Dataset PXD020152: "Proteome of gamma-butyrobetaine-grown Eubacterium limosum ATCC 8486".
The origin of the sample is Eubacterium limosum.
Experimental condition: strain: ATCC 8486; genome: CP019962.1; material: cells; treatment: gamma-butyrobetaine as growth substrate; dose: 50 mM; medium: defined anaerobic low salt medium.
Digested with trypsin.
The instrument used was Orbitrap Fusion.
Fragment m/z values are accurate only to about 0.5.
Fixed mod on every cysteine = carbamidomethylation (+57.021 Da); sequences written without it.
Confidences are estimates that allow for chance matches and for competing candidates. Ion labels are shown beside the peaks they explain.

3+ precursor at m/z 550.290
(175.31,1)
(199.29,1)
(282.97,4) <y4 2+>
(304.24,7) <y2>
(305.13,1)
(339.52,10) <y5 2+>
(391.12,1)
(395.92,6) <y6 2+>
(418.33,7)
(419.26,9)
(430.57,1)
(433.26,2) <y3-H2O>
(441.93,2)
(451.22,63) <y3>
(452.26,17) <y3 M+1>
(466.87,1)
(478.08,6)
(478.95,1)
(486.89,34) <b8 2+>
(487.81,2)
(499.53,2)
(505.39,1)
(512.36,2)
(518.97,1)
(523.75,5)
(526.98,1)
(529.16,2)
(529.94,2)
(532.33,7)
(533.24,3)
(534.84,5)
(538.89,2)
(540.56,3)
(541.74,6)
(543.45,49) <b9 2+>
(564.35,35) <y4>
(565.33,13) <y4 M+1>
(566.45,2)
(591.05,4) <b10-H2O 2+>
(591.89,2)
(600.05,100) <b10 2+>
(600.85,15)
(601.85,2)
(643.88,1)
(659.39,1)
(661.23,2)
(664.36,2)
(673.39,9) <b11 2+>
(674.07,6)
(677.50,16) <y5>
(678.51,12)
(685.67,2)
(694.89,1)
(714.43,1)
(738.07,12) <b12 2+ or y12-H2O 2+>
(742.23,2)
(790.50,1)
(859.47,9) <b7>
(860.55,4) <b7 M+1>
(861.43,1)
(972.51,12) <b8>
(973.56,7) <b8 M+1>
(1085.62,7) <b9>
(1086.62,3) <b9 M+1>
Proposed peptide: RLSEEDEIILFER [very strong, 99%]
Elemental formula: C72H117N19O25; Monoisotopic mass: 1647.8468 Da; Matched intensity: 77%; Backbone bonds with an ion: 5 of 12; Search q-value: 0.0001; Residues whose order the peaks leave open: R1-E7, E12-R13